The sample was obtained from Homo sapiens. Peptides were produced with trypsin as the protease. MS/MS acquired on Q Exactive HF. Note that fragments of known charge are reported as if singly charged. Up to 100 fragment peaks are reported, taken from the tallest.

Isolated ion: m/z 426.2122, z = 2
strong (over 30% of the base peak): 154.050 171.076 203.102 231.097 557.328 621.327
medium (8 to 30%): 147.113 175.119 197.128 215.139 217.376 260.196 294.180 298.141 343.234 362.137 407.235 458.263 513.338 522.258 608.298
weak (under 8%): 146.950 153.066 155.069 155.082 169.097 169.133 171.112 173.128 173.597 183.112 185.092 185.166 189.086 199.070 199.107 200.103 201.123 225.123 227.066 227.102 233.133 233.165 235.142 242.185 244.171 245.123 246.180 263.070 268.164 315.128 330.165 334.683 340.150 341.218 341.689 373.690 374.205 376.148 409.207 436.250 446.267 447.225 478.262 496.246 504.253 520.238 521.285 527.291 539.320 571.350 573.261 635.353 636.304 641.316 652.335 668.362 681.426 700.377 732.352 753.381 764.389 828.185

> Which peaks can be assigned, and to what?
y1 +K 147.11
y2 +L 260.20
y3 +M(+15.99) 407.24
y4 +D 522.26
y5 +V 621.33
y6 +E(+14.02) 764.39
b2 +SE(+14.02) 231.10
b3 +V 330.17
y2-H2O 242.19
y3-CH4SO 343.23
y4-CH4SO 458.26
y4-H2O 504.25
y5-CH4SO 557.33
y6-H2O^2 373.69
b6-CH4SO 641.32
a2 203.10
internal VDM(+15.99) 362.14

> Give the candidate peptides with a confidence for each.
SE(+14.02)VDM(+15.99)LK
Conf.: 0.90

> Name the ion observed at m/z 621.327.
At m/z 621.327: y5, corresponding to the last 5 residues (VDMLK), charge 1+.

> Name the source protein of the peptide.
Annexin A2 (ANXA2, P07355), residues 296 to 302; number of other genes with the same peptide: 1.

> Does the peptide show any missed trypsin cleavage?
There are none.

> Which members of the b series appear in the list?
b2 and b3.